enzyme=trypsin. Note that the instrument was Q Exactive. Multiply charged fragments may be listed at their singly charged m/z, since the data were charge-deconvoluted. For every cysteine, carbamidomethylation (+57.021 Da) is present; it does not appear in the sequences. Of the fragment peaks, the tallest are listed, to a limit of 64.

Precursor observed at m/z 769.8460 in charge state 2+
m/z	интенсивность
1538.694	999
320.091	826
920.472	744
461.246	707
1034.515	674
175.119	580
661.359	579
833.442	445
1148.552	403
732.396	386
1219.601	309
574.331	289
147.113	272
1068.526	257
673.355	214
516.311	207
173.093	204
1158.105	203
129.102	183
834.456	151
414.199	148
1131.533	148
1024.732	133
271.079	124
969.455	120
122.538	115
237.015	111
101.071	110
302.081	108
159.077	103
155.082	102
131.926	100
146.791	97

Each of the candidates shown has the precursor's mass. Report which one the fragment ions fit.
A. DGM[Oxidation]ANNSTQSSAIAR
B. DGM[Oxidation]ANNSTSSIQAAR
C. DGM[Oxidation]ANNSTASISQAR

It's C: DGM[Oxidation]ANNSTASISQAR.

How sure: very strong
Labelled peaks: 101.071 -> imm(Q) | 155.082 -> internal TA-H2O | 159.077 -> internal AS | 173.093 -> internal TA | 175.119 -> y1 | 302.081 -> b3-H2O | 320.091 -> b3 | 461.246 -> y4 | 574.331 -> y5 | 661.359 -> y6 | 732.396 -> y7 | 833.442 -> y8 | 920.472 -> y9 | 1034.515 -> y10 | 1131.533 -> y11-NH3 | 1148.552 -> y11 | 1219.601 -> y12